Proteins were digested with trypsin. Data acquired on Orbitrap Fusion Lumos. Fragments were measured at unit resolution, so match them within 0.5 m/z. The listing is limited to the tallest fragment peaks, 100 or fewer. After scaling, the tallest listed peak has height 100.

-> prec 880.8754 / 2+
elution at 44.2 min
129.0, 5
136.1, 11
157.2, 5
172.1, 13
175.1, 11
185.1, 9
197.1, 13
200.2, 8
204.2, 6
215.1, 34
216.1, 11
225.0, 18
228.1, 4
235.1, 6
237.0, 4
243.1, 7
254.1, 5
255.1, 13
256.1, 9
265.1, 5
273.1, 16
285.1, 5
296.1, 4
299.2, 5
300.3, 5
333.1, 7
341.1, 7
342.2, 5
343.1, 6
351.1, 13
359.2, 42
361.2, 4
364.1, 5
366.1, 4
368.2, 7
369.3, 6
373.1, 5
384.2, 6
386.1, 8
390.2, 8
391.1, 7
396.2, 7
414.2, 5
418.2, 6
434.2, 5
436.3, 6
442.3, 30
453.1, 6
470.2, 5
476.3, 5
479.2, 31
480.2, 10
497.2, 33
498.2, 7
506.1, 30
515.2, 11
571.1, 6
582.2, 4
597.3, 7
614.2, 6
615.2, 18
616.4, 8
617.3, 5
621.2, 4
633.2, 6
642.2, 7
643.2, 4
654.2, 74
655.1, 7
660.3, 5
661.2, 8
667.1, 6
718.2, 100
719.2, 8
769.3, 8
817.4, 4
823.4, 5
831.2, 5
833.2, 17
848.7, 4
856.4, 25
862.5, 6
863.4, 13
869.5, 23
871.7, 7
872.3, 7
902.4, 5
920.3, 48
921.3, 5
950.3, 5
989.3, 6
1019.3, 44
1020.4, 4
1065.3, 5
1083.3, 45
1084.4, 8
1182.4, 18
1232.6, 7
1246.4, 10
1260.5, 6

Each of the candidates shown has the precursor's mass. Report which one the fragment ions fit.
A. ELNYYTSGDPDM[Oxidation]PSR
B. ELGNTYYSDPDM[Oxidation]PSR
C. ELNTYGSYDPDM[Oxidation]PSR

Answer: B
Matched b and y ions: 8 for A, 13 for B and 10 for C.

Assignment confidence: 99%
Fragment matches: 718.2 y6 | 920.3 y8 | 1083.3 y9 | 359.2 y3 | 215.1 a2 | 497.2 b5-H2O | 506.1 y4 | 225.0 b2-H2O | 833.2 y7 | 515.2 b5 | 136.1 Y immonium | 175.1 y1 | 1246.4 y10 | 1084.4 y9 13C | 386.1 a4 | 661.2 b6-NH3 | 719.2 y6 13C | 243.1 b2 | 396.2 b4-H2O | 341.1 y3-H2O | 414.2 b4 | 660.3 b6-H2O | 921.3 y8 13C | 1065.3 y9-H2O | 621.2 y5